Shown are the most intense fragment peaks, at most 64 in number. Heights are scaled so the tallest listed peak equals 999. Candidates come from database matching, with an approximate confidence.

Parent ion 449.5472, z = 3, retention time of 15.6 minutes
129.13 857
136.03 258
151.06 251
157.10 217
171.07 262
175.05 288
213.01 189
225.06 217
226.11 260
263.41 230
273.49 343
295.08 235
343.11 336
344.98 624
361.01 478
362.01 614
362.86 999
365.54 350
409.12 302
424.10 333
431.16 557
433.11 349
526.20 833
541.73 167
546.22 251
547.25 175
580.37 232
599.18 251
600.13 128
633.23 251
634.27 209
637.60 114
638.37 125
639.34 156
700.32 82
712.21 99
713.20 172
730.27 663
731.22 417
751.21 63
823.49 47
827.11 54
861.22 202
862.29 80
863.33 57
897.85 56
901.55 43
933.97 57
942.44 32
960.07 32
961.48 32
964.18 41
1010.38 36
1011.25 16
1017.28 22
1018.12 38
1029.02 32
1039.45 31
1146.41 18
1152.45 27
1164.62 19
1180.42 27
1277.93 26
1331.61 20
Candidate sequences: {"QSNGVMPSHFSR": 0.99}
Mods: none
Formula: C56H87N19O18S
Error: +0.0 ppm
Source protein: Small ribosomal subunit protein eS19 (XELAEV_18003966mg, A0AA97PYN5)
Position in protein: 128-139
Measured neutral mass: 1345.620 Da
Order not shown by the fragments: Q1-V5, F10-S11
Annotation: y1-18 at 157.10 | y1 at 175.05 | y4^2+ at 273.49 | y6^2+ at 365.54 | y3 at 409.12 | y7^2+ at 431.16 | y4 at 546.22 | b6-18 at 599.18 | b6-18 M+1 at 600.13 | y5 at 633.23 | y6 at 730.27 | y7 at 861.22 | y7 M+1 at 862.29 | y8-18 at 942.44

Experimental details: Sample: Xenopus laevis. The sample: material: egg extract; extract: biotinylated H3.3 N-terminal tail peptide pull-down, streptavidin beads. The digest was prepared with trypsin. The measurements used Orbitrap Fusion as the mass spectrometer and HCD for fragmentation. The fragment scans are low resolution (about ±0.5 m/z).